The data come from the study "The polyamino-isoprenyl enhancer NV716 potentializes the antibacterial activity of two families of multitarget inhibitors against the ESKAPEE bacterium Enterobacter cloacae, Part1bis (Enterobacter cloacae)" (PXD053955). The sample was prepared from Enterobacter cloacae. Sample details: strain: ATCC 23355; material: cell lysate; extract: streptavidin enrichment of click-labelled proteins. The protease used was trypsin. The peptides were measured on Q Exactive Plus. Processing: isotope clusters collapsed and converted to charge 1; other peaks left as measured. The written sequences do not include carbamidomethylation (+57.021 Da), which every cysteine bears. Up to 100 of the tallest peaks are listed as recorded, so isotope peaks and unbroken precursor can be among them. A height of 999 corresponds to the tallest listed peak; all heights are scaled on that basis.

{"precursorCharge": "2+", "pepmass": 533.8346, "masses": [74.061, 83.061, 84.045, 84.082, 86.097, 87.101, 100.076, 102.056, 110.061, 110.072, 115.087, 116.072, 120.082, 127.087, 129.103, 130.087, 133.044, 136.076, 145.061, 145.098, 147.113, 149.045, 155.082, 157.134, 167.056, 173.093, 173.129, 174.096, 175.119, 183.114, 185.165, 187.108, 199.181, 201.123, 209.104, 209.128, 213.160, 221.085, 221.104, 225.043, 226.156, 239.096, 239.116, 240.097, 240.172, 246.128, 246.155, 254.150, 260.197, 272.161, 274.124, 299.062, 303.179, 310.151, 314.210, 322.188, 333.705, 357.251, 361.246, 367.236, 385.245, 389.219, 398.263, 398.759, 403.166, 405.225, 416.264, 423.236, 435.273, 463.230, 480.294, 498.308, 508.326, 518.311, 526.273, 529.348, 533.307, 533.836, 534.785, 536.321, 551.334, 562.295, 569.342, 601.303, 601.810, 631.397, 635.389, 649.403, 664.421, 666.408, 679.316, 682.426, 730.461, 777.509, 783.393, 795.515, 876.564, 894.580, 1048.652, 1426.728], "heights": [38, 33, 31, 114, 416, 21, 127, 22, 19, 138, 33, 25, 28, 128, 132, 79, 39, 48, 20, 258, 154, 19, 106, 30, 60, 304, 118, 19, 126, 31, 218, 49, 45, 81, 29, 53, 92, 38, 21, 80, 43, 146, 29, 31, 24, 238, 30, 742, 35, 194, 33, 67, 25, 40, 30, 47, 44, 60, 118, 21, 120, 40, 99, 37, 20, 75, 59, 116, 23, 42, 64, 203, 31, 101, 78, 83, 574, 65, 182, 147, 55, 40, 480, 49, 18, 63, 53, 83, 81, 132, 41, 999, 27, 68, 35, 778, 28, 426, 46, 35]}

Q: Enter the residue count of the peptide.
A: 10 residues long.

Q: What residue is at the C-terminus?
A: K = lysine.

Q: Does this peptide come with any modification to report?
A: No, none.

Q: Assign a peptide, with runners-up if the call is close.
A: ATVILAHTIK
Confidence: high

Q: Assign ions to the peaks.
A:
| m/z | ion |
|---|---|
| 147.113 | y1 |
| 260.197 | y2 |
| 361.246 | y3 |
| 498.308 | y4 |
| 569.342 | y5 |
| 682.426 | y6 |
| 795.515 | y7 |
| 398.263 | y7(2+) |
| 894.580 | y8 |
| 173.093 | b2 |
| 272.161 | b3 |
| 385.245 | b4 |
| 129.103 | y1-18 |
| 130.087 | y1-17 |
| 480.294 | y4-18 |
| 551.334 | y5-18 |
| 664.421 | y6-18 |
| 876.564 | y8-18 |
| 155.082 | b2-18 |
| 254.150 | b3-18 |
| 367.236 | b4-18 |
| 145.098 | a2 |
| 357.251 | a4 |
| 533.836 | prec(2+) |
| 173.129 | TV-28 internal |
| 183.114 | TV-18 internal |
| 185.165 | VI-28 internal |
| 201.123 | TV internal |
| 209.104 | AH internal |
| 213.160 | VI internal |
| 221.104 | HT-18 internal |
| 239.116 | HT internal |
| 310.151 | AHT internal |
| 314.210 | TVI internal |
| 322.188 | LAH internal |
| 423.236 | LAHT internal |
| 435.273 | ILAH internal |
| 74.061 | Imm-T |
| 84.082 | Imm-K-17 |
| 86.097 | Imm-L/I |
| 110.072 | Imm-H |
| 87.101 | Imm-L/I iso1 |
| 174.096 | b2 iso1 |

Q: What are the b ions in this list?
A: b2, b3 and b4.

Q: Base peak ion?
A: m/z: 682.426 | Ion: y6 | Description: the last 6 residues (LAHTIK), charge 1+